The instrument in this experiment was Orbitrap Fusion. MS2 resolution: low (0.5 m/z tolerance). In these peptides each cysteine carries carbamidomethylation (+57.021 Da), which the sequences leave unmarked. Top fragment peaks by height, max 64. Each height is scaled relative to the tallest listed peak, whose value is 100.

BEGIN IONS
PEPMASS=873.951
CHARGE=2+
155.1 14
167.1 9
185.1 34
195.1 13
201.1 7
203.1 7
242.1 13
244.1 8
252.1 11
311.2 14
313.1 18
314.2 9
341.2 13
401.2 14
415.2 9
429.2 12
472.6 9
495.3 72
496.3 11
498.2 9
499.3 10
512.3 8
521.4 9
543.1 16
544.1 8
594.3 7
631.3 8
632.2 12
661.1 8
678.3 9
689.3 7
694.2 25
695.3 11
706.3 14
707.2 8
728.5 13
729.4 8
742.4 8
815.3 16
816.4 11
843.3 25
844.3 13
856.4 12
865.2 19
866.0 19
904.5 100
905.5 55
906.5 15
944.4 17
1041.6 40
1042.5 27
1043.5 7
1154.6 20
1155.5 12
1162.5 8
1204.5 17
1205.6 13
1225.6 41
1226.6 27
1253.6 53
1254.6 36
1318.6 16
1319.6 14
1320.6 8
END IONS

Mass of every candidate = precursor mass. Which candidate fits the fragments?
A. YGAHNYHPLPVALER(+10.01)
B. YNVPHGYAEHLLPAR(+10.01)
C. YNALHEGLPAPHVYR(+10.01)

A

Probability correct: 99%
Assignments:
- 167.1: y(1)-H2O
- 185.1: y(1)
- 203.1: b(2)-H2O
- 401.2: a(4)
- 429.2: b(4)
- 498.2: y(4)
- 521.4: y(9)²⁺
- 543.1: b(5)
- 544.1: b(5) iso1
- 678.3: a(6)
- 689.3: b(6)-NH3
- 694.2: y(6)
- 695.3: y(6) iso1
- 706.3: b(6)
- 707.2: b(6) iso1
- 728.5: y(12)²⁺
- 815.3: a(7)
- 843.3: b(7)
- 844.3: b(7) iso1
- 904.5: y(8)
- 905.5: y(8) iso1
- 1041.6: y(9)
- 1042.5: y(9) iso1
- 1204.5: y(10)
- 1205.6: y(10) iso1
- 1318.6: y(11)
- 1319.6: y(11) iso1
- 1320.6: b(12)